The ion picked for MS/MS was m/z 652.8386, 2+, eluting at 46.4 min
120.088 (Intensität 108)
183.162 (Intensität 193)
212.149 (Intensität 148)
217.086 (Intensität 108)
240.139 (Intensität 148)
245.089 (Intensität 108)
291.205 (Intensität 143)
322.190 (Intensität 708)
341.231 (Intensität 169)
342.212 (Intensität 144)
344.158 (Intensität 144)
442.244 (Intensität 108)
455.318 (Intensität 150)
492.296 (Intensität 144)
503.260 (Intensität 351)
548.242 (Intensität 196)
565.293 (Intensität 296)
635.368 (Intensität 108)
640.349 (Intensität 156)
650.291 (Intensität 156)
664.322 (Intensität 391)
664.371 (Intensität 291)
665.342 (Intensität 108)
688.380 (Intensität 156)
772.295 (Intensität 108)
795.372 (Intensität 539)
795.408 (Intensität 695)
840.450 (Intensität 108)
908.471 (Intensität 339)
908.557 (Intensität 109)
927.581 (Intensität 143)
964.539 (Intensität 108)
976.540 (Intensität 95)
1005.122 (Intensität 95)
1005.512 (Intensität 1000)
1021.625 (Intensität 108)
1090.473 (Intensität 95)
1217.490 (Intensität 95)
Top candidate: EGLPLMVQDFR
Chance of being right: 99%
Modified residues: none
Chemical formula: C58H93N15O17S
Mass error: +2.4 ppm
Intensity explained: 47%
Order taken from the database: E1-L3, Q8-D9, F10-R11
Fragment annotation: 1005.512 [y8], 322.190 [y2], 795.372 [y6], 664.322 [y5], 503.260 [y8 2+], 908.471 [y7], 565.293 [y4], 548.242 [y4-NH3], 492.296 [b5-H2O]

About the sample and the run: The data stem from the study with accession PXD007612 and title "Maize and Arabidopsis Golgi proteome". Species listed for the study: Arabidopsis thaliana and Zea mays. Cleaved with trypsin. Mass spectrometer: TripleTOF 5600.